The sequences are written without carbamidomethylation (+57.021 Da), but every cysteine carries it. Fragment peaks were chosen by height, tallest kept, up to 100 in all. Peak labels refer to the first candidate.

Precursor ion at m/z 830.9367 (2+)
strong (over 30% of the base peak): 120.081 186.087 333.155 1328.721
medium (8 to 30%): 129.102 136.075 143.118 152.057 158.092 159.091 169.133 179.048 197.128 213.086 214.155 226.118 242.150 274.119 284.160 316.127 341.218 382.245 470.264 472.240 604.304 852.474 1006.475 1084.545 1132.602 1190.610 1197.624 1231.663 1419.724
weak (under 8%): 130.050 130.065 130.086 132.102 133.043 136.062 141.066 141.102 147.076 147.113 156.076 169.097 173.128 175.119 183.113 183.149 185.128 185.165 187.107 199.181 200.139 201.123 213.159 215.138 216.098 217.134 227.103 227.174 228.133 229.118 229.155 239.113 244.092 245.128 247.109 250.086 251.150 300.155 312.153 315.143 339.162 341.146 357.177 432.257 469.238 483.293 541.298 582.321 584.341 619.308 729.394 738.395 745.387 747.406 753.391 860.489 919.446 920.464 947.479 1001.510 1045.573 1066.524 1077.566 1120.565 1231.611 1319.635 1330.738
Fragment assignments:
- 120.081: immonium F
- 1328.721: y12+
- 333.155: b3+
- 186.087: b2+
- 136.075: immonium Y
- 158.092: a2+
- 1132.602: y10+
- 284.160: internal PVS
- 316.127: b3-NH3+
- 382.245: y3+
- 1231.663: y11+
- 315.143: b3-H2O+
- 584.341: y5+
- 747.406: y6+
- 1045.573: y9+
- 738.395: y13++
- 582.321: internal PVSGQL
- 729.394: y6-H2O+
- 227.174: y2-H2O+
- 860.489: y7+
- 483.293: y4+
- 132.102: y1+
- 469.238: internal PVSGQ
Candidates:
- NAFPVSGQLYTTHLL (secure)
Chemical formula: C77H117N19O22; Precursor mass error: -1.9 ppm; Share of listed intensity explained: 40%; Backbone bonds with an ion: 11 of 14; Neutral mass: 1659.859 Da; Termini: one end was not made by the enzyme; Order not shown by the fragments: N1-A2, G7-Q8, H13-L14

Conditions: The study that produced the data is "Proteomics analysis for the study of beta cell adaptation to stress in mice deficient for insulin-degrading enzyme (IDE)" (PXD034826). The sample was sourced from Mus musculus. Sample conditions: strain: NOD; material: pancreatic islets. The proteins had been digested by trypsin. Acquisition was done on timsTOF. Peaks come from MaxQuant's processed lists, in which most multiply charged fragments are given as 1+.